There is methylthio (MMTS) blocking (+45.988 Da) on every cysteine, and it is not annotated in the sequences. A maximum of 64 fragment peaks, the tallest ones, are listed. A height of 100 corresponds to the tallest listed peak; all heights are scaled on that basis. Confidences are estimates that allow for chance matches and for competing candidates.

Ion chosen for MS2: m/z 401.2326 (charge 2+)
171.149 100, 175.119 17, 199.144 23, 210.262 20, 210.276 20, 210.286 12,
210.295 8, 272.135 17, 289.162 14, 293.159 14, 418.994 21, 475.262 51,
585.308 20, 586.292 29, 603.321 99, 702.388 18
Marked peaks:
- 175.12: y1+
- 289.16: y2+
- 475.26: y4+
- 603.32: y5+
- 702.39: y6+
- 199.14: b2+
- 272.14: y2-NH3+
- 585.31: y5-H2O+
- 586.29: y5-NH3+
- 293.16: y5-H2O++
- 171.15: a2+
Proposed sequence: VVQSVNR (confidence 99%)
Modifications: none | Molecular formula: C33H60N12O11 | Precursor mass error: +0.2 ppm | Matched intensity: 83% | Bonds covered: 5 of 6 | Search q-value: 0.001 | Observed mass: 800.451 Da

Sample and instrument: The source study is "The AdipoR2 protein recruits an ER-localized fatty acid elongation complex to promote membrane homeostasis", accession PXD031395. Species in the dataset: Caenorhabditis elegans and Homo sapiens. Recorded for this sample: material: whole worms; genotype: HA::PAQR-2 (endogenous tag); extract: anti-HA immunoprecipitate; method: Q Exactive HF, HCD. The proteins had been digested by trypsin. These are HCD spectra.